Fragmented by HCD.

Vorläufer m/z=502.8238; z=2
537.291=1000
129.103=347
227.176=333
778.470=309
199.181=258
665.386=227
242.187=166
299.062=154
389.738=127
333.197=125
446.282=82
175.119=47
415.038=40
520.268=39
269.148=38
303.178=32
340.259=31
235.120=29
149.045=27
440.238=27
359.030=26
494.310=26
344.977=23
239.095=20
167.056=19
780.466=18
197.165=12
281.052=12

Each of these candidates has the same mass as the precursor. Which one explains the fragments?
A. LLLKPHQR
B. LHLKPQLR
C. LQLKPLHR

A fits best.

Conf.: 0.90
Alternative assignments: LLIKPHQR [0.10]
Peaks accounted for for the first candidate: 175.119 (y1), 199.181 (a2), 227.176 (b2), 235.120 (int(PH)), 242.187 (int(LK)), 269.148 (y4^2), 303.178 (y2), 333.197 (y5^2), 340.259 (b3), 389.738 (y6^2), 440.238 (y3), 446.282 (y7^2), 494.310 (precursor-NH3^2), 520.268 (y4-NH3), 537.291 (y4), 665.386 (y5), 778.470 (y6)